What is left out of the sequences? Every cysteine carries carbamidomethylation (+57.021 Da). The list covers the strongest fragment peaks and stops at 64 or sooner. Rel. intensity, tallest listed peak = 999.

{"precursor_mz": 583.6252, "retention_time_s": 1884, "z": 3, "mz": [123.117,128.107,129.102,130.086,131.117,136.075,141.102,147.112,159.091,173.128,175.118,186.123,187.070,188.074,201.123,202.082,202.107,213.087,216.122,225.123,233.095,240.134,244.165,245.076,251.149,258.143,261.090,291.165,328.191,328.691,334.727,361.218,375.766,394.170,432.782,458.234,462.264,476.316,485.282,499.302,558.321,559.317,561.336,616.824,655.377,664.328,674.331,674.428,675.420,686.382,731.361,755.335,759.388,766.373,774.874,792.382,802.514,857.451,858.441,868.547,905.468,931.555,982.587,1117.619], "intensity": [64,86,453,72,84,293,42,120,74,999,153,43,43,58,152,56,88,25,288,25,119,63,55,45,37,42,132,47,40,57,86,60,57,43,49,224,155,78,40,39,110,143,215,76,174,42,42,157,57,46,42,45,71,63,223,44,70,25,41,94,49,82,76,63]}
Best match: SISNDDGEEKIVTSVR
Confidence in the match: firm
Share of listed intensity explained: 43%
Backbone bonds with an ion: 12 of 15
From protein: Biorientation of chromosomes in cell division protein 1-like 1 (BOD1L1, Q8NFC6)
Location: 2930-2945
Protein's organism: Homo sapiens
Order not shown by the fragments: S1-I2, G7-E8, S14-V15
Peaks accounted for: 175.118 y1, 361.218 y3, 462.264 y4, 561.336 y5, 674.428 y6, 802.514 y7, 931.555 y8, 1117.619 y10, 559.317 y10^2+, 616.824 y11^2+, 674.331 y12^2+, 731.361 y13^2+, 774.874 y14^2+, 201.123 b2, 766.373 y14-NH3^2+, 173.128 a2, 187.070 GE internal, 202.082 SN internal, 240.134 EK-H2O internal, 258.143 EK internal

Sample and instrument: Sample species: Homo sapiens. Experimental condition: clinical group: rheumatoid arthritis; material: CD4+ T cells; treatment: tocilizumab; time: 4 months; method: LC-MS/MS Q Exactive. The enzyme used for digestion was trypsin. Fragmentation used: HCD.